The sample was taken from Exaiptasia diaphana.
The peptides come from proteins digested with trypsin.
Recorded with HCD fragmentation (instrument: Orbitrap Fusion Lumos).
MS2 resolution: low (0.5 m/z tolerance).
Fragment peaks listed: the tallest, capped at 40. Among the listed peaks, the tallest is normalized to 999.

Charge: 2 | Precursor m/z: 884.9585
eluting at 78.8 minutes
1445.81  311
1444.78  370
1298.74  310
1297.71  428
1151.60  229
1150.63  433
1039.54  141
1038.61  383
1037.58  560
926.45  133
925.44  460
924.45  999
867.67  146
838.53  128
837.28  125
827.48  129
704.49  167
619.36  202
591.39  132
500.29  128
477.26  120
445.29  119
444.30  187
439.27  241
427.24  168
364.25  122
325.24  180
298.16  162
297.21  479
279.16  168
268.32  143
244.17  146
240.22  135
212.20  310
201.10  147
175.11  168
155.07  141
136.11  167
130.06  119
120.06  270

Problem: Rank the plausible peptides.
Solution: GPGIFFILPC[Carbamidomethyl]IDTYR
Estimated confidence: almost certain

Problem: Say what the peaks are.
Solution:
120.06 → Imm-F
136.11 → Imm-Y
155.07 → b2
175.11 → y1
212.20 → b3
297.21 → a4
325.24 → b4
439.27 → y3
444.30 → a5
591.39 → a6
619.36 → b6
704.49 → a7
827.48 → y6 or b8-H2O
924.45 → y7
925.44 → y7 M+1
1037.58 → y8
1038.61 → y8 M+1
1150.63 → y9
1151.60 → y9 M+1
1297.71 → y10
1298.74 → y10 M+1
1444.78 → y11
1445.81 → y11 M+1

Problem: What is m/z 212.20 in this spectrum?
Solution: Ion b3 is the peak at m/z 212.20: the first 3 residues (GPG), charge 1+.

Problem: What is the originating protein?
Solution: Band 7 domain-containing protein (A0A913Y613), residues 82 to 96 (shared; other genes: 5).